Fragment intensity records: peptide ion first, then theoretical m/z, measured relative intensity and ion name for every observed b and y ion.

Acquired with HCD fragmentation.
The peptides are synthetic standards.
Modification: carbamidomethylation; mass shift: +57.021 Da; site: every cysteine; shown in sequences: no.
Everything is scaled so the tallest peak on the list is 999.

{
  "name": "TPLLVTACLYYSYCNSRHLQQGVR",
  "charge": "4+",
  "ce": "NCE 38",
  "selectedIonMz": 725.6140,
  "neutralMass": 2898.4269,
  "m_z": [175.12, 199.11, 312.19, 331.21, 425.28, 452.23, 459.27, 524.34, 540.80, 587.33, 597.83, 625.39, 677.84, 696.43, 700.41, 759.37, 802.89, 837.47, 856.46, 884.42, 965.95, 969.54, 1022.49, 1102.51, 1138.03, 1188.55, 1238.09],
  "abundance": [462, 242, 309, 105, 308, 30, 108, 240, 56, 175, 94, 100, 262, 112, 170, 323, 922, 244, 103, 999, 650, 39, 225, 121, 45, 99, 28],
  "annotation": ["y1", "b2", "b3", "y3", "b4", "y11^3", "y4", "b5", "y9^2", "y5", "y10^2", "b6", "y11^2", "b7", "y6", "y12^2", "y13^2", "y7", "b8", "y14^2", "y15^2", "b9", "y16^2", "y17^2", "y18^2", "y19^2", "y20^2"]
}

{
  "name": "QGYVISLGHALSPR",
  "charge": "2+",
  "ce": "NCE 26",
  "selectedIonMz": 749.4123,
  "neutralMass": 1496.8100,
  "m_z": [175.12, 186.09, 272.17, 349.15, 359.20, 369.21, 448.22, 469.26, 472.29, 525.81, 543.32, 561.30, 575.34, 648.34, 656.87, 680.38, 685.38, 737.41, 761.42, 850.49, 937.52, 955.50, 1026.54, 1050.61, 1139.62, 1149.67, 1226.65, 1312.74],
  "abundance": [30, 68, 123, 389, 210, 12, 291, 52, 85, 137, 142, 113, 84, 42, 150, 184, 123, 685, 40, 273, 999, 55, 57, 686, 99, 312, 60, 35],
  "annotation": ["y1", "b2", "y2", "b3", "y3", "y7^2", "b4", "y9^2", "y4", "y10^2", "y5", "b5", "y11^2", "b6", "y12^2", "y6", "y13^2", "y7", "b7", "y8", "y9", "b9", "b10", "y10", "b11", "y11", "b12", "y12"]
}

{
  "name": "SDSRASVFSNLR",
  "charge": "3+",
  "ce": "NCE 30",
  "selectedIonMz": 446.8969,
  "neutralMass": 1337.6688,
  "m_z": [175.12, 203.07, 223.60, 288.20, 302.64, 318.68, 352.17, 446.20, 489.28, 517.24, 525.30, 568.81, 604.27, 626.33, 636.35, 703.34, 735.41, 850.41, 893.48],
  "abundance": [118, 70, 4, 71, 37, 77, 6, 36, 999, 41, 18, 475, 429, 158, 752, 462, 44, 43, 17],
  "annotation": ["y1", "b2", "b4^2", "y2", "b6^2", "y5^2", "b7^2", "b4", "y4", "b5", "y9^2", "y10^2", "b6", "y11^2", "y5", "b7", "y6", "b8", "y8"]
}

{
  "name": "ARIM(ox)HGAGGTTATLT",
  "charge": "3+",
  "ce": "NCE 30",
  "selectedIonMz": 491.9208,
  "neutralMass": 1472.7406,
  "m_z": [120.07, 228.15, 233.15, 313.17, 341.23, 341.68, 377.19, 405.71, 434.22, 484.74, 488.26, 535.26, 570.78, 621.31, 625.32, 677.85, 682.35, 753.38, 810.40, 867.43, 968.47, 1069.52, 1140.56],
  "abundance": [825, 24, 349, 137, 27, 285, 217, 101, 225, 661, 139, 999, 933, 610, 197, 47, 57, 111, 43, 78, 73, 13, 30],
  "annotation": ["y1", "b2", "y2", "b5^2", "b3", "b6^2", "b7^2", "b8^2", "b9^2", "b10^2", "b4", "b11^2", "b12^2", "b13^2", "b5", "b14^2", "b6", "b7", "b8", "b9", "b10", "b11", "b12"]
}

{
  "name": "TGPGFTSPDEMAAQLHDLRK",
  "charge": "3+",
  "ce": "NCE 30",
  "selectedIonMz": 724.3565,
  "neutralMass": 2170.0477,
  "m_z": [147.11, 159.08, 256.13, 303.21, 313.15, 334.70, 416.30, 460.22, 531.32, 591.82, 656.35, 668.38, 713.86, 762.39, 781.47, 805.90, 856.43, 909.53, 929.96, 958.47, 980.56, 1007.00, 1051.60, 1182.64, 1523.76],
  "abundance": [82, 60, 44, 36, 112, 41, 228, 119, 111, 45, 148, 216, 48, 999, 131, 656, 945, 111, 279, 378, 106, 77, 148, 54, 54],
  "annotation": ["y1", "b2", "b3", "y2", "b4", "y5^2", "y3", "b5", "y4", "y10^2", "y11^2", "y5", "y12^2", "y13^2", "y6", "y14^2", "y15^2", "y7", "y16^2", "y17^2", "y8", "y18^2", "y9", "y10", "y13"]
}

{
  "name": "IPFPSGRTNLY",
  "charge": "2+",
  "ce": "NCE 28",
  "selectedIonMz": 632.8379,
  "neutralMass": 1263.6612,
  "m_z": [182.08, 211.14, 295.17, 358.21, 405.71, 409.21, 454.24, 455.27, 485.76, 510.26, 527.77, 542.30, 542.30, 576.30, 666.36, 723.38, 755.42, 810.41, 907.46, 970.51, 1054.53, 1083.59, 1151.58],
  "abundance": [47, 415, 20, 255, 2, 1, 569, 16, 76, 2, 329, 94, 94, 671, 3, 26, 3, 88, 999, 14, 291, 8, 82],
  "annotation": ["y1", "b2", "y2", "b3", "y7^2", "y3", "y8^2", "b4", "b9^2", "y4", "y9^2", "b5", "b10^2", "y10^2", "y5", "y6", "b7", "y7", "y8", "b9", "y9", "b10", "y10"]
}